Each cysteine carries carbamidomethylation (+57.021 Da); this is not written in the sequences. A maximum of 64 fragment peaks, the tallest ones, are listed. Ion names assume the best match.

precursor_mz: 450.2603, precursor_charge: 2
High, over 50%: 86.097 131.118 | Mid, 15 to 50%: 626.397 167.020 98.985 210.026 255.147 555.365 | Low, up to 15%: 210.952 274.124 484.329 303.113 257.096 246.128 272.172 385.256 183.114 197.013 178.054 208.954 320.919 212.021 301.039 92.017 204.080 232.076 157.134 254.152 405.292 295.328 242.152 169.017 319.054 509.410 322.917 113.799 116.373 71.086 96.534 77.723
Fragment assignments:
  86.10 imm. L/I
  204.08 int(CA-CO)
  232.08 int(CA)
  242.15 int(AAV)
  246.13 a2
  255.15 y2-NH3
  272.17 y2
  274.12 b2
  303.11 int(CAA)
  385.26 y3
  484.33 y4
  555.37 y5
  626.40 y6
Rank 1: LCAAVLPR
Confidence in the match: 0.99
Alternatives: none
Chemical formula: C39H70N12O10S; Theoretical neutral mass: 898.5059 Da; Explained intensity: 48%; Cleavages seen: 5 of 7; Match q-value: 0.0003; Protein: Uncharacterized protein (CHLRE_03g179901v5, A0A2K3DXQ3); Protein positions: 196-203; Protein's organism: Chlamydomonas reinhardtii; Observed mass: 898.506 Da

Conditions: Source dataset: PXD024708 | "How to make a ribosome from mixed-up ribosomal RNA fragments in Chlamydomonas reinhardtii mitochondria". Material from Chlamydomonas reinhardtii was analysed. Proteins were digested with trypsin. Instrument | Q Exactive.